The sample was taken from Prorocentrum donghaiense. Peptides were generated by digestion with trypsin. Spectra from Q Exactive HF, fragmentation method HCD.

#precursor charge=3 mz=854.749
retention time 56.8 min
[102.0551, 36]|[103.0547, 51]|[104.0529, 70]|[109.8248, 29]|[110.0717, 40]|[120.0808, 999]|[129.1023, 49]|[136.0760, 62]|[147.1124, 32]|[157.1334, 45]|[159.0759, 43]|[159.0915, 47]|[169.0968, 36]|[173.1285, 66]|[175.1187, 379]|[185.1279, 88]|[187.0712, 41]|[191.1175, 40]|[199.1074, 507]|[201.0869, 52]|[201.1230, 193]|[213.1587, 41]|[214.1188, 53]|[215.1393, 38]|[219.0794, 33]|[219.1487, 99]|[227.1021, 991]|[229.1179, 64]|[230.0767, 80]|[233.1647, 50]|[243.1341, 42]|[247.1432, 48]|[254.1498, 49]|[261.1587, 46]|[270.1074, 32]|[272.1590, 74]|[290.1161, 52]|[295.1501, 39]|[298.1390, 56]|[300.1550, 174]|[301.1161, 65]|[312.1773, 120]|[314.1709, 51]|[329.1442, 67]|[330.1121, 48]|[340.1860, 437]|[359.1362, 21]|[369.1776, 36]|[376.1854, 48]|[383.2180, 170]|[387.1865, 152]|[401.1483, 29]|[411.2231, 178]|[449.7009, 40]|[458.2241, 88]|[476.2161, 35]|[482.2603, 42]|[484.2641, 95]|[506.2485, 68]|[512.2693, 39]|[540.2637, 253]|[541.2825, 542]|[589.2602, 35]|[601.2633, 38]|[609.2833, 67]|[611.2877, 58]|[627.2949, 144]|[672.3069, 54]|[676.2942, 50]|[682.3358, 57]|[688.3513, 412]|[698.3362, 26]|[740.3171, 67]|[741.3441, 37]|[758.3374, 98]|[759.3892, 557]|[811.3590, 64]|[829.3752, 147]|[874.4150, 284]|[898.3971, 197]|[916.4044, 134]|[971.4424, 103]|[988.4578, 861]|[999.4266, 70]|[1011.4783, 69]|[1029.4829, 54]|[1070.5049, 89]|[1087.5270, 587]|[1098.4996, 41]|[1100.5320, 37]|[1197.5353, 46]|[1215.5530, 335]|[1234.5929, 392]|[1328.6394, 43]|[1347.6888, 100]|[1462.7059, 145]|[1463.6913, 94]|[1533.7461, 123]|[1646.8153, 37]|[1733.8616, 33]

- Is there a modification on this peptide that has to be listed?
  Nope.

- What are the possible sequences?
  PELAESMASLADLFVNDAFGTAHR (prob. 99%)

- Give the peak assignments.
  * 102.0551 = immonium E
* 104.0529 = immonium M
* 110.0717 = immonium H
* 120.0808 = immonium F
* 157.1334 = int. LA-28
* 159.0759 = int. AS
* 173.1285 = int. SL-28
* 175.1187 = y1
* 185.1279 = int. LA
* 187.0712 = int. AD
* 199.1074 = a2
* 201.0869 = int. AE
* 201.1230 = int. SL
* 214.1188 = int. VN
* 215.1393 = int. EL-28
* 219.0794 = int. SM
* 219.1487 = int. FV-28
* 227.1021 = b2
* 229.1179 = int. DL
* 230.0767 = int. ND
* 233.1647 = int. LF-28
* 243.1341 = int. EL
* 247.1432 = int. FV
* 254.1498 = int. ASL-18
* 261.1587 = int. LF
* 272.1590 = int. ASL
* 290.1161 = int. SMA
* 295.1501 = y2-17
* 300.1550 = int. LAD
* 301.1161 = int. NDA
* 312.1773 = y2
* 314.1709 = int. ELA
* 329.1442 = int. VND
* 340.1860 = b3
* 376.1854 = int. DLF
* 383.2180 = y3
* 387.1865 = int. SLAD
* 411.2231 = b4
* 476.2161 = int. FVND
* 484.2641 = y4
* 512.2693 = a5
* 540.2637 = b5
* 541.2825 = y5
* 609.2833 = b6-18
* 627.2949 = b6
* 688.3513 = y6
* 758.3374 = b7
* 759.3892 = y7
* 811.3590 = b8-18
* 829.3752 = b8
* 874.4150 = y8
* 898.3971 = b9-18
* 916.4044 = b9
* 988.4578 = y9
* 1011.4783 = b10-18
* 1029.4829 = b10
* 1070.5049 = y10-17
* 1087.5270 = y10
* 1100.5320 = b11
* 1197.5353 = b12-18
* 1215.5530 = b12
* 1234.5929 = y11
* 1328.6394 = b13
* 1347.6888 = y12
* 1462.7059 = y13
* 1533.7461 = y14
* 1646.8153 = y15
* 1733.8616 = y16

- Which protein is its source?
  Phosphoglycerate kinase (PCOR1329_LOCUS10514, A0ABN9QEV2, Prorocentrum cordatum), residues 395 to 418; the same sequence is also encoded elsewhere (other genes: 7).